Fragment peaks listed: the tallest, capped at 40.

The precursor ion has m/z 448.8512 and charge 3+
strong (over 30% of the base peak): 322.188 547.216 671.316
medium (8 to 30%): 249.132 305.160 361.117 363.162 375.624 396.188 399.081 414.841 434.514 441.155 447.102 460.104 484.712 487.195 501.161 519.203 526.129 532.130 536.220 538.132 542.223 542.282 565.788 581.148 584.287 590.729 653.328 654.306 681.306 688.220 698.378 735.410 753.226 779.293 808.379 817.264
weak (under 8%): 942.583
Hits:
1. FNDC(cam)HSFDFR: firm, 99%
Theoretical neutral mass: 1343.5353 Da
Precursor mass error: -2.6 ppm
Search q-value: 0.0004
Identified fragments: 305.160 y2-17 | 322.188 y2 | 484.712 y7(2+) | 487.195 HSFD internal | 542.223 y8(2+) | 584.287 y4 | 590.729 y9-17(2+) | 671.316 y5 | 808.379 y6

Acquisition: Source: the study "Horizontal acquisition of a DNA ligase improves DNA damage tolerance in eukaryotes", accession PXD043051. Source species: Adineta vaga. Digested with trypsin. Analysis was carried out on timsTOF Pro.